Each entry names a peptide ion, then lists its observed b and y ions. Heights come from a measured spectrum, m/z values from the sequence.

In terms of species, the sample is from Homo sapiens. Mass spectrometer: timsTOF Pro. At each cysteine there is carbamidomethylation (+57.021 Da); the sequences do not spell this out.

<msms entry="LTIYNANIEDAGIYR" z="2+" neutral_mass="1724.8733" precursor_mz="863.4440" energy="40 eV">
<mz_values>508.288 579.325 605.329 676.366 694.352 823.394 903.493 936.479 1032.536 1050.521 1121.559 1235.601 1398.665 1511.749</mz_values>
<intensity_values>38 47 67 70 100 24 31 93 29 76 41 54 24 38</intensity_values>
<ion>"y4" "y5" "b5" "b6" "y6" "y7" "b8" "y8" "b9" "y9" "y10" "y11" "y12" "y13"</ion>
</msms>

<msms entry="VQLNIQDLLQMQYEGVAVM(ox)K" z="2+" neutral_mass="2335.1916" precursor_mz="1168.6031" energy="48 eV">
<mz_values>393.217 464.254 568.345 620.344 696.404 749.386 811.431 1037.599 1040.508 1171.549 1299.607</mz_values>
<intensity_values>64 84 60 100 27 64 60 50 50 77 53</intensity_values>
<ion>"y3" "y4" "b5" "y6" "b6" "y7" "b7" "b9" "y9" "y10" "y11"</ion>
</msms>

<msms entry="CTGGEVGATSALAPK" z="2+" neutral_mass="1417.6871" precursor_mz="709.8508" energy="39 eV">
<mz_values>244.166 262.086 315.203 319.107 376.129 428.287 499.324 505.171 586.356 604.240 661.261 687.404 732.298 758.441 815.462 833.346 914.531 920.378 1043.573 1100.595 1157.616 1258.664</mz_values>
<intensity_values>33 35 13 21 32 29 15 95 27 29 23 19 19 37 100 18 30 8 8 17 22 11</intensity_values>
<ion>"y2" "b2" "y3" "b3" "b4" "y4" "y5" "b5" "y6" "b6" "b7" "y7" "b8" "y8" "y9" "b9" "y10" "b10" "y11" "y12" "y13" "y14"</ion>
</msms>